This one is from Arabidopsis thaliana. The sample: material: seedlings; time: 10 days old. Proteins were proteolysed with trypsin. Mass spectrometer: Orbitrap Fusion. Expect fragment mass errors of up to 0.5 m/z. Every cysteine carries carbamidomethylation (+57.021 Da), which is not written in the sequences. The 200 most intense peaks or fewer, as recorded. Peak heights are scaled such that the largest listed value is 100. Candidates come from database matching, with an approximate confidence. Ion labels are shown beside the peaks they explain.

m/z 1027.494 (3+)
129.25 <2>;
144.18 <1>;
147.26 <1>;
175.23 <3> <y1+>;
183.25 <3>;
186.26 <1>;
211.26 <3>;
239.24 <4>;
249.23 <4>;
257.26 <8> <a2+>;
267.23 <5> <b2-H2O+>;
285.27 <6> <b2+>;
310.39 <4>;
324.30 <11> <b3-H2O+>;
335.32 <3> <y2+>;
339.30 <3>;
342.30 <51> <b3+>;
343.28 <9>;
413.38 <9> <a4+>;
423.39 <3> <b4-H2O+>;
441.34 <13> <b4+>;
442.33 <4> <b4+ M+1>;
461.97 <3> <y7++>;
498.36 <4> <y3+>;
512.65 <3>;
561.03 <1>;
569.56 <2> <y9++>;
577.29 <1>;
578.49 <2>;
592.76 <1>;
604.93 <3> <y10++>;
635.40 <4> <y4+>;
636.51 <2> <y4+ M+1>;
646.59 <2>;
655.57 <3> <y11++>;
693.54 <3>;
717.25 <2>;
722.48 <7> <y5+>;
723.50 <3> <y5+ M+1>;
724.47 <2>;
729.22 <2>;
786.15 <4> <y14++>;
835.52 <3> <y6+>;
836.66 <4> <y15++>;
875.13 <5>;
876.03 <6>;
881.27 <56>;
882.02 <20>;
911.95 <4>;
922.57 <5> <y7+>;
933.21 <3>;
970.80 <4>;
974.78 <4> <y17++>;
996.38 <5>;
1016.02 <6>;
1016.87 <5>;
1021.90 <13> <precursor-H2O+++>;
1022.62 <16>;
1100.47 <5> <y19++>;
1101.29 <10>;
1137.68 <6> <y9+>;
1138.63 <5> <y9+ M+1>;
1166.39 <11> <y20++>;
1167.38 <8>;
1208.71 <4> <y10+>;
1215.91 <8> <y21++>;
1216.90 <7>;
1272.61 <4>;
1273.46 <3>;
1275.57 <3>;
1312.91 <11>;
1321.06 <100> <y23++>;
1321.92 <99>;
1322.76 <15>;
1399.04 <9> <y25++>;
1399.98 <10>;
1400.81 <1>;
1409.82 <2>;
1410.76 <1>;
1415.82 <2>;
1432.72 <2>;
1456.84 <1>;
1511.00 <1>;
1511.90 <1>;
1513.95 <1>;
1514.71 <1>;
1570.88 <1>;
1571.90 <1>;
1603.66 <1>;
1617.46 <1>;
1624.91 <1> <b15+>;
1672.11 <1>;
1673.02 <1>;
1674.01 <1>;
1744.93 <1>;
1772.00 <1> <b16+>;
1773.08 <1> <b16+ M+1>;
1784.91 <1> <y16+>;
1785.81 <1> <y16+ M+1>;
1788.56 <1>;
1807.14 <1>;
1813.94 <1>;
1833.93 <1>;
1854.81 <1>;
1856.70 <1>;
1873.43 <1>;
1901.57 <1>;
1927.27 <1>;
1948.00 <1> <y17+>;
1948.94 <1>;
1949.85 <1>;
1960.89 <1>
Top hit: [+42.0106]-ELGVPIVMHDYLTGGFTANTSLSHYCR (probable, 85%) / another sequence or form (unlikely, 15%)
Mods: acetylation on the N-terminus
Formula: C136H206N36O42S2
Backbone bonds with an ion: 21 of 26
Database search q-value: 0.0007
Source protein: Ribulose bisphosphate carboxylase large chain (rbcL, O03042)
Protein positions: 259-285
Observed mass: 3079.460 Da